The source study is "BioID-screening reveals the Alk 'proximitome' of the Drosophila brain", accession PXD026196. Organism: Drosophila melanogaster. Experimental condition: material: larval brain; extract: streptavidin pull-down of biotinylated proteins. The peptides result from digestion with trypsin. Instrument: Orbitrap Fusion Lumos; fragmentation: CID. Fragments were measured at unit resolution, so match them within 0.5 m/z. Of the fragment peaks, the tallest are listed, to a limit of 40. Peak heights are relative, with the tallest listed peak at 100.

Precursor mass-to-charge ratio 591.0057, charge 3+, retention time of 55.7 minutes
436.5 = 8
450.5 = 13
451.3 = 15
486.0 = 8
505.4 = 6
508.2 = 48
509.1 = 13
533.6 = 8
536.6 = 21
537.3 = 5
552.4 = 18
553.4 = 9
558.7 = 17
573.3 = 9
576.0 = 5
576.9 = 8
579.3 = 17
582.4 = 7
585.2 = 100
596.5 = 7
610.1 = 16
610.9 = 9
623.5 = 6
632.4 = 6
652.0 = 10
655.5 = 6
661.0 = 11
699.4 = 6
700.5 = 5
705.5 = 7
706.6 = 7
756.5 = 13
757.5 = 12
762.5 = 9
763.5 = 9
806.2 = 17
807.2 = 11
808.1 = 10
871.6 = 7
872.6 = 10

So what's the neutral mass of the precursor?
Computed: 1769.995 Da. Method: (m/z − 1.00728) × 3.

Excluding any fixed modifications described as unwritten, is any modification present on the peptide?
Yes: a TMTpro tag on the N-terminus, oxidation on M8 and a TMTpro tag on K10.

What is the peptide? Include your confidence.
(+304.21)-TFLFSATM(+15.99)TK(+304.21), 95%

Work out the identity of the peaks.
436.5 is y5++, 451.3 is y1+, 552.4 is y2+, 585.2 is p-H2O+++, 610.1 is y8++, 652.0 is b9-H2O++, 661.0 is b9++, 699.4 is y3+, 871.6 is y5+

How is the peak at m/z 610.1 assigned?
m/z 610.1 is y8++: the last 8 residues (LFSATMTK), charge 2+.

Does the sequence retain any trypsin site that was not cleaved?
The peptide contains none.